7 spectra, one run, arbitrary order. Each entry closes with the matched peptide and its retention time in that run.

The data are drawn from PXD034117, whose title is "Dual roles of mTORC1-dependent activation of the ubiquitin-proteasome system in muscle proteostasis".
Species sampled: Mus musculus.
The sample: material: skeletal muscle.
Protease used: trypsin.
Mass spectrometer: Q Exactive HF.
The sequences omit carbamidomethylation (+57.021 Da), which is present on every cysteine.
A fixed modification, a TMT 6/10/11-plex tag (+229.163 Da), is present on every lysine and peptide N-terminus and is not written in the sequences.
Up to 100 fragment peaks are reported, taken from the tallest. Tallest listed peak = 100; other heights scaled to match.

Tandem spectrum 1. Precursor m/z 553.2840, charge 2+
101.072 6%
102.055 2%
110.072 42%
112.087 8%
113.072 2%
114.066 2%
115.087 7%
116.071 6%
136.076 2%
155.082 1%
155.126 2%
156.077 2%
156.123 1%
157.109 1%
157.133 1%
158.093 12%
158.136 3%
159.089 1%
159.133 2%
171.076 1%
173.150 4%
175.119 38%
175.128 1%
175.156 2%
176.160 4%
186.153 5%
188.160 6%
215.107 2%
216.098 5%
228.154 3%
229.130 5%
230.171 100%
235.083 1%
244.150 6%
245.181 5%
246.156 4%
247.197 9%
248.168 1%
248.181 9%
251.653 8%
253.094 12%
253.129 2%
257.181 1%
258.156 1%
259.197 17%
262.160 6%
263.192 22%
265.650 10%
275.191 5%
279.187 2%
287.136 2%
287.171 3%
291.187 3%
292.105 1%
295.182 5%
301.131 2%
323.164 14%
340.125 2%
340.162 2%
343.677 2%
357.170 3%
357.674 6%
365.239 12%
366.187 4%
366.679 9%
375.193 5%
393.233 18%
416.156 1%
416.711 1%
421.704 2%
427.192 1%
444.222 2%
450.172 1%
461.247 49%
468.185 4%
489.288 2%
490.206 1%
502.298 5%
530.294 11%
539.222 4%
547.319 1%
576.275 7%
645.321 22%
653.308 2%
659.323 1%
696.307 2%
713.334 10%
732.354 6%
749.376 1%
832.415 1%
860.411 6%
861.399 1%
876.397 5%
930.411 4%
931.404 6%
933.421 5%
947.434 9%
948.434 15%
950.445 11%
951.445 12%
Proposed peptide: YHDSQAR (firm)
Fragment annotation: 230.17 is cleaved tag | 461.25 is y4 | 110.07 is H immonium | 175.12 is y1 | 645.32 is b3 | 393.23 is b1 | 158.09 is y1-NH3 | 365.24 is a1 | 530.29 is b2 | 713.33 is y6 | 366.68 is b4++ | 112.09 is R-NH3 immonium | 576.28 is y5 | 357.67 is b4-H2O++ | 732.35 is b4 | 860.41 is b5 | 101.07 is Q immonium | 229.13 is y2-NH3 | 502.30 is a2 | 246.16 is y2 | 468.19 is int. HDSQ | 357.17 is y6++ | 287.14 is int. SQA | 340.13 is int. HDS | 136.08 is Y immonium | 444.22 is y4-NH3 | 696.31 is y6-NH3 | 421.70 is b5-H2O++ | 157.11 is y1-H2O | 832.42 is a5
Eluted at 12.0 min

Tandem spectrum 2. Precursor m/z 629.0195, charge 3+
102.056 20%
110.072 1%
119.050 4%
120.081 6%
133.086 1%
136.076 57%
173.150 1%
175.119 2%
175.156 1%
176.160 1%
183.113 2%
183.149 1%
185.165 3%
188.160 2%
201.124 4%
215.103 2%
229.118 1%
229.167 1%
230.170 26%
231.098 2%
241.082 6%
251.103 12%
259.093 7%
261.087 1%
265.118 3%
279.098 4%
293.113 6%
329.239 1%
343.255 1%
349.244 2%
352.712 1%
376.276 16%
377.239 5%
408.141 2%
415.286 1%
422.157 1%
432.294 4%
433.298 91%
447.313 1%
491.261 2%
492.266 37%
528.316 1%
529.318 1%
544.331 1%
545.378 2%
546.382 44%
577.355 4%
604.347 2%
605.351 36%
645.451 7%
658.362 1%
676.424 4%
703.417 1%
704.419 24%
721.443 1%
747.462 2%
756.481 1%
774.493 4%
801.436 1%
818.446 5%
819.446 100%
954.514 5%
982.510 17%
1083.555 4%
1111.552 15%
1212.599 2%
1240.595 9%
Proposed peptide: FDLVDYEEVLGK (firm)
Fragment annotation: 819.45 is b5 | 433.30 is y2 | 136.08 is Y immonium | 546.38 is y3 | 492.27 is b2 | 605.35 is b3 | 230.17 is cleaved tag | 704.42 is b4 | 102.06 is E immonium | 982.51 is b6 | 376.28 is y1 | 1111.55 is b7 | 251.10 is int. DY-CO | 1240.60 is b8 | 259.09 is int. EE | 645.45 is y4 | 241.08 is int. EE-H2O | 293.11 is int. YE | 120.08 is F immonium | 954.51 is a6 | 377.24 is b1 | 774.49 is y5 | 201.12 is int. DL-CO | 279.10 is int. DY | 676.42 is a4 | 577.36 is a3 | 1083.56 is a7 | 265.12 is int. YE-CO | 1212.60 is a8 | 408.14 is int. DYE | 215.10 is int. VD | 231.10 is int. EE-CO | 349.24 is a1 | 801.44 is b5-H2O | 756.48 is y5-H2O | 229.12 is int. DL | 422.16 is int. YEE | 415.29 is y2-H2O
Eluted at 88.5 min

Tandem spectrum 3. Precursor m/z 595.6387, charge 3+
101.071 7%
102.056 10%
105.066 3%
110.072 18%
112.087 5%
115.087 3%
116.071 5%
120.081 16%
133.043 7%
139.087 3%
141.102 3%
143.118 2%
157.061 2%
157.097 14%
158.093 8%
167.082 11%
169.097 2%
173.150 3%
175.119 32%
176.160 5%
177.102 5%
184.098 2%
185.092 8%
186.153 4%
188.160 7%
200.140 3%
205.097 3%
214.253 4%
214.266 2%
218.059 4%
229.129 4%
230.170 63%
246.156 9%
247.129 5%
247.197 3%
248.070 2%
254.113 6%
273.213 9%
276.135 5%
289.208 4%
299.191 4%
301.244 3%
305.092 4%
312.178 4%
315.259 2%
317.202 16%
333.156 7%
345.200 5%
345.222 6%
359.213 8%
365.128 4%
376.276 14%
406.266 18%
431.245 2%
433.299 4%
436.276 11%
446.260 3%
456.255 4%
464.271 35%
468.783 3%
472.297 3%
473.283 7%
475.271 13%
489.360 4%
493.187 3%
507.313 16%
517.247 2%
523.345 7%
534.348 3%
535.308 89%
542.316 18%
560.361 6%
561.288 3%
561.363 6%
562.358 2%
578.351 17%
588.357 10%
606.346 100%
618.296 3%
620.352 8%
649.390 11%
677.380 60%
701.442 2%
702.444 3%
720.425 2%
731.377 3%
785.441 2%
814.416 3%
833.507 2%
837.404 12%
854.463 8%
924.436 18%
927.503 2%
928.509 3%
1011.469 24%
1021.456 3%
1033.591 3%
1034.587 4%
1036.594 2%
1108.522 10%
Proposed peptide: SFAAAPSSCGFQVAR (firm)
Fragment annotation: 606.35 is b4 | 535.31 is b3 | 230.17 is cleaved tag | 677.38 is b5 | 464.27 is b2 | 175.12 is y1 | 1011.47 is y9 | 924.44 is y8 | 578.35 is a4 | 317.20 is b1 | 120.08 is F immonium | 507.31 is a3 | 157.10 is int. PS-CO | 837.40 is y7 | 436.28 is a2 | 649.39 is a5 | 167.08 is int. PS-H2O | 1108.52 is b9 | 246.16 is y2 | 185.09 is int. PS | 158.09 is y1-NH3 | 620.35 is y5 | 101.07 is Q immonium | 473.28 is y4 | 333.16 is int. GFQ | 133.04 is C(cam) immonium | 345.22 is y3 | 276.14 is int. FQ | 177.10 is int. GF-CO | 112.09 is R-NH3 immonium | 365.13 is int. CGF | 229.13 is y2-NH3 | 218.06 is int. CG | 289.21 is a1 | 305.09 is int. SCG | 456.26 is y4-NH3 | 205.10 is int. GF | 446.26 is b2-H2O | 493.19 is int. CGFQ | 141.10 is int. AP-CO | 248.07 is int. SC | 169.10 is int. AP
Eluted at 50.2 min

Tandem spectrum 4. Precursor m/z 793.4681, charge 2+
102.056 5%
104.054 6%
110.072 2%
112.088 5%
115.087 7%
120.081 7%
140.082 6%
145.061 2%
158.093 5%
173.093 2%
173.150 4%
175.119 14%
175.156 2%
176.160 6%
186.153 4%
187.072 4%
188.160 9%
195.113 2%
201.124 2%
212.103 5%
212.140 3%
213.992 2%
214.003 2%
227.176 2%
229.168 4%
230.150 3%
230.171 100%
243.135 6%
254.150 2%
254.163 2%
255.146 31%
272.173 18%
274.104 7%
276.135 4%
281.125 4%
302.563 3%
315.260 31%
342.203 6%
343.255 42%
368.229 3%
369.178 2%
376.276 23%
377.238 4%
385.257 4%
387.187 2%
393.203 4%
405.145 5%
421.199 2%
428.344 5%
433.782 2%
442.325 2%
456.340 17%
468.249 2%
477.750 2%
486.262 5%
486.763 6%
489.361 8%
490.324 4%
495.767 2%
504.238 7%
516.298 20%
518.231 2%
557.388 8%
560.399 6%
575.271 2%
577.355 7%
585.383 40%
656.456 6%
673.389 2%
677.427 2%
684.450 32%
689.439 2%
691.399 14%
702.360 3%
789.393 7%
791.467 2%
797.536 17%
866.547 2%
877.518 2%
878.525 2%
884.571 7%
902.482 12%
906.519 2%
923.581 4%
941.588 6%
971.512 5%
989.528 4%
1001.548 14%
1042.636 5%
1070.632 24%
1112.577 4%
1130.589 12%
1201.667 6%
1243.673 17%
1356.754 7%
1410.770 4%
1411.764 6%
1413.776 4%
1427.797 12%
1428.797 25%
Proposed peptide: LLEVLSGEMLPR (firm)
Fragment annotation: 230.17 is cleaved tag | 343.26 is b1 | 585.38 is b3 | 684.45 is b4 | 255.15 is y2-NH3 | 315.26 is a1 | 1070.63 is b8 | 516.30 is y4 | 272.17 is y2 | 1243.67 is y11 | 456.34 is b2 | 797.54 is b5 | 1001.55 is y9 | 175.12 is y1 | 1130.59 is y10 | 902.48 is y8 | 557.39 is a3 | 789.39 is y7 | 884.57 is b6 | 274.10 is int. SGE | 104.05 is M immonium | 243.14 is int. LE | 342.20 is int. LEV | 656.46 is a4 | 1201.67 is b9 | 941.59 is b7 | 428.34 is a2 | 158.09 is y1-NH3 | 1042.64 is a8 | 405.15 is int. SGEM | 102.06 is E immonium | 112.09 is R-NH3 immonium | 923.58 is b7-H2O | 187.07 is int. GE | 1112.58 is y10-H2O | 385.26 is y3 | 368.23 is y3-NH3 | 702.36 is y6 | 201.12 is int. LS | 387.19 is int. LSGE | 145.06 is int. SG | 254.16 is y2-H2O
Eluted at 91.8 min

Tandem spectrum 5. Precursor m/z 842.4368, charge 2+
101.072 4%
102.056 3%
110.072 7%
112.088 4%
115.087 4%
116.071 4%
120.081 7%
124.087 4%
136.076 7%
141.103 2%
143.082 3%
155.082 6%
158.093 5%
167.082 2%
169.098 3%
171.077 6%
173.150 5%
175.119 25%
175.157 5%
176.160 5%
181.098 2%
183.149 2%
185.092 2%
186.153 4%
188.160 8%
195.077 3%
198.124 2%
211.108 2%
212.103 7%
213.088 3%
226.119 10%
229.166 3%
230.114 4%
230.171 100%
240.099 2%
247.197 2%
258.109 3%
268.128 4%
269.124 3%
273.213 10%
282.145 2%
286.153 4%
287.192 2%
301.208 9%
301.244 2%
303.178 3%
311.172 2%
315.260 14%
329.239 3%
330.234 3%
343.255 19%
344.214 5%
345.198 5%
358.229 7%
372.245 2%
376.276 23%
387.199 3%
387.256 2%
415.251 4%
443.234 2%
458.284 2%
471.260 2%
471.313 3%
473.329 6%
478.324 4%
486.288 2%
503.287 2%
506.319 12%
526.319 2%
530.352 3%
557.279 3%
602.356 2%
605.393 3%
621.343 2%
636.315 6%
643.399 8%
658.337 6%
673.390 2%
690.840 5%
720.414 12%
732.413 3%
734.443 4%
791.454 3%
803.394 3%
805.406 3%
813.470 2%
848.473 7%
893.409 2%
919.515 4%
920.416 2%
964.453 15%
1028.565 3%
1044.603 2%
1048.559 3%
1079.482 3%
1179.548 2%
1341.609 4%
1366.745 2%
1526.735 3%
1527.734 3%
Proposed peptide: LYVDAGAETMTQR (firm)
Fragment annotation: 230.17 is cleaved tag | 175.12 is y1 | 343.26 is b1 | 964.45 is y9 | 315.26 is a1 | 720.41 is b4 | 506.32 is b2 | 136.08 is Y immonium | 848.47 is b6 | 636.32 is y5 | 158.09 is y1-NH3 | 919.52 is b7 | 101.07 is Q immonium | 478.32 is a2 | 112.09 is R-NH3 immonium | 286.15 is y2-NH3 | 1341.61 is y12 | 102.06 is E immonium | 1048.56 is b8 | 605.39 is b3 | 791.45 is b5 | 387.20 is y3-NH3 | 1079.48 is y10 | 303.18 is y2 | 258.11 is int. GAE | 893.41 is y8 | 240.10 is int. GAE-H2O
Eluted at 50.1 min

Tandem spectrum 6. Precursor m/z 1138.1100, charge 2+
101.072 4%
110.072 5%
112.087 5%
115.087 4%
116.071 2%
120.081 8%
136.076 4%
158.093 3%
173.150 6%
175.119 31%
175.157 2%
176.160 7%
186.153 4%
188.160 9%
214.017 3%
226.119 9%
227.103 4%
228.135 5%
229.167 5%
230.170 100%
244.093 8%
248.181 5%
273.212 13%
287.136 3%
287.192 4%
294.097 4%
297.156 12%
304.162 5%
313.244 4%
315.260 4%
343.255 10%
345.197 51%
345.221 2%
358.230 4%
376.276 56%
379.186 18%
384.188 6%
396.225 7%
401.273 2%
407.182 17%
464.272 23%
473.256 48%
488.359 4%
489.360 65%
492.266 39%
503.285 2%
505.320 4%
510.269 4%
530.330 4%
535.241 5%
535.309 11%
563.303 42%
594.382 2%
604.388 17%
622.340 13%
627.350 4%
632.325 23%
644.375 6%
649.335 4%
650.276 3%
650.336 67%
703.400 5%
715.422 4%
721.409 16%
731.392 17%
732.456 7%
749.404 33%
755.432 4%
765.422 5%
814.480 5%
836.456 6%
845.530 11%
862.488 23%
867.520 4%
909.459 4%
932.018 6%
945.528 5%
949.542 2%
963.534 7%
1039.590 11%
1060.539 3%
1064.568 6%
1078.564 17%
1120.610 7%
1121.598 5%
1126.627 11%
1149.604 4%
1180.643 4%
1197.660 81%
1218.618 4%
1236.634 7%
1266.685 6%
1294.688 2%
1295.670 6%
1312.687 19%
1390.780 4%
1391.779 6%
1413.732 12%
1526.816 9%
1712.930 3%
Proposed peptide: DFASVLTN[+0.9840]ASPQAVNLLER (firm)
Fragment annotation: 230.17 is cleaved tag | 1197.66 is y11 | 650.34 is b4 | 345.20 is b1 | 563.30 is b3 | 492.27 is b2 | 749.40 is b5 | 175.12 is y1 | 464.27 is a2 | 632.33 is b4-H2O | 862.49 is b6 | 1312.69 is y12 | 1078.56 is b8 | 731.39 is b5-H2O | 721.41 is a5 | 622.34 is a4 | 297.16 is int. PQA | 1413.73 is y13 | 1039.59 is y9 | 1126.63 is y10 | 535.31 is a3 | 1526.82 is y14 | 226.12 is int. PQ | 120.08 is F immonium | 963.53 is b7 | 1236.63 is b10 | 396.23 is int. PQAV | 384.19 is int. ASPQ | 644.38 is y5 | 1295.67 is y12-NH3 | 112.09 is R-NH3 immonium | 945.53 is b7-H2O | 228.14 is int. NL | 304.16 is y2 | 814.48 is y7 | 1180.64 is y11-NH3 | 627.35 is y5-NH3 | 1149.60 is b9 | 510.27 is int. PQAVN | 1218.62 is b10-H2O | 530.33 is y4 | 101.07 is Q immonium | 287.14 is y2-NH3 | 158.09 is y1-NH3 | 1712.93 is y16 | 1294.69 is y12-H2O
Eluted at 83.1 min

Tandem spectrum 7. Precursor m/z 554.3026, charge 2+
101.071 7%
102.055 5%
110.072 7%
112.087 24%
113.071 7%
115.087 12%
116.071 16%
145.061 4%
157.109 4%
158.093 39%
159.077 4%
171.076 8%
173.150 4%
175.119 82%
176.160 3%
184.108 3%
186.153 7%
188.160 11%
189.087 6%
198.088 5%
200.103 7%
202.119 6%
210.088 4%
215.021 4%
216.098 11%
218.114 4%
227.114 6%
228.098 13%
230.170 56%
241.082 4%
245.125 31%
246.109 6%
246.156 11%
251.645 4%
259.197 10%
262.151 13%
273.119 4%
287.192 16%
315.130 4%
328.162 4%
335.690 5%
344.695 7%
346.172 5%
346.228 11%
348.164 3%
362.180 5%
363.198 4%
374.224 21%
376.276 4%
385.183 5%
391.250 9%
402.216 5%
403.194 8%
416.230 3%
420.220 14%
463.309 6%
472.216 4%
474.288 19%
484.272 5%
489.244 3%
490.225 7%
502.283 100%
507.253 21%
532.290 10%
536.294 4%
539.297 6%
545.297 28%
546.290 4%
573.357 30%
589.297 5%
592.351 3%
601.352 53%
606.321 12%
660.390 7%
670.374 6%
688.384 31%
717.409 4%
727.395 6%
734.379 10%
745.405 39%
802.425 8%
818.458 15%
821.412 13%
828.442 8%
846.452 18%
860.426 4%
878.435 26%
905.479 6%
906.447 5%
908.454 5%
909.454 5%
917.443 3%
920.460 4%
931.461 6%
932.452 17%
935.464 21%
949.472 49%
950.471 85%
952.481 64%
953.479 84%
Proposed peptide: GSQVSGTSR (firm)
Fragment annotation: 502.28 is b3 | 175.12 is y1 | 230.17 is cleaved tag | 601.35 is b4 | 745.41 is b6 | 158.09 is y1-NH3 | 688.38 is b5 | 245.13 is y2-NH3 | 573.36 is a4 | 545.30 is precursor-H2O++ | 112.09 is R-NH3 immonium | 507.25 is y5 | 374.22 is b2 | 474.29 is a3 | 846.45 is b7 | 287.19 is b1 | 818.46 is a7 | 420.22 is y4 | 262.15 is y2 | 228.10 is int. SGT-H2O | 821.41 is y8 | 606.32 is y6 | 216.10 is int. SQ | 346.23 is a2 | 734.38 is y7 | 259.20 is a1 | 403.19 is y4-NH3 | 171.08 is int. TS-H2O | 828.44 is b7-H2O | 490.23 is y5-NH3 | 101.07 is Q immonium | 660.39 is a5 | 727.40 is b6-H2O | 246.11 is int. SGT | 189.09 is int. TS | 670.37 is b5-H2O | 484.27 is b3-H2O | 346.17 is y3-NH3 | 198.09 is int. SQ-H2O | 589.30 is y6-NH3 | 363.20 is y3 | 145.06 is int. SG | 159.08 is int. GT | 717.41 is a6 | 157.11 is y1-H2O | 489.24 is y5-H2O
Eluted at 16.8 min